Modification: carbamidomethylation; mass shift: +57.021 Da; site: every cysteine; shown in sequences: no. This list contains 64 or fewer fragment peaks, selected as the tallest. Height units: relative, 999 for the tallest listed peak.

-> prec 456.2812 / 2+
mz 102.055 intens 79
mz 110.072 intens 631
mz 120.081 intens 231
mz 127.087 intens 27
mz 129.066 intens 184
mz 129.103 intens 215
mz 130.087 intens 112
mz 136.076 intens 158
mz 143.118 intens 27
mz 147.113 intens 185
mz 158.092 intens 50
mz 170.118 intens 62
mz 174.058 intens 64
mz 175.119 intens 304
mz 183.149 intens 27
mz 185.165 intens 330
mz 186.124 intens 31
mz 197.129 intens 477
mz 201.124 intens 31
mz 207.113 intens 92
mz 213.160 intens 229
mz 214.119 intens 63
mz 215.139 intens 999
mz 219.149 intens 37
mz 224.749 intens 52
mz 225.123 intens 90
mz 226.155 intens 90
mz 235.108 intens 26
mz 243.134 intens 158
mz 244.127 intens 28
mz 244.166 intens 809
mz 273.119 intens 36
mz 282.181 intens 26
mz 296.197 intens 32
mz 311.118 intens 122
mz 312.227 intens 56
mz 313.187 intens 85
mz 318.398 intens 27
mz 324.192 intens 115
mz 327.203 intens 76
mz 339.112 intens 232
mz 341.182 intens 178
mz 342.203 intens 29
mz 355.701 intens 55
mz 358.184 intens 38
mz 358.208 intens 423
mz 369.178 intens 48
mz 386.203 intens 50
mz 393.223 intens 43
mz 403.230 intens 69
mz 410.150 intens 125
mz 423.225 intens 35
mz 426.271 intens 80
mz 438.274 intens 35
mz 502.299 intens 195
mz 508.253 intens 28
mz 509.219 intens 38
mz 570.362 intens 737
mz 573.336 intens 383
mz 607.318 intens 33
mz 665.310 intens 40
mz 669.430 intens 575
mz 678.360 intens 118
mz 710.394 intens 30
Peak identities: 147.113 (y1); 244.166 (y2); 358.208 (y3); 570.362 (y5); 669.430 (y6); 243.134 (b2); 342.203 (b3); 129.103 (y1-H2O); 130.087 (y1-NH3); 226.155 (y2-H2O); 341.182 (y3-NH3); 225.123 (b2-H2O); 324.192 (b3-H2O); 102.055 (a1); 215.139 (a2); 185.165 (int(IV-CO)); 186.124 (int(VN-CO)); 213.160 (int(IV)); 214.119 (int(VN)); 312.227 (int(VLV)); 327.203 (int(LVN)); 426.271 (int(VLVN))
Likeliest peptide: EIVLVNPK
Confidence: confident
Other candidates: none
Mods: none; Molecular formula: C42H74N10O12; Measured neutral mass: 910.548 Da; Stretches of unproven order: E1-I2, L4-V5

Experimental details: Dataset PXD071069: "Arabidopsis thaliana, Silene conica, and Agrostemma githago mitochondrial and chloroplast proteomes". Sample conditions: organism: Arabidopsis thaliana; strain: Col-0; material: purified chloroplasts from rosette leaves; time: about 9 weeks after sowing; medium: potting mix, short day (10 h light); extract: PreOmics iST lysis, S-trap tryptic digest. For digestion, trypsin was used. Instrument: Q Exactive HF; fragmentation: HCD.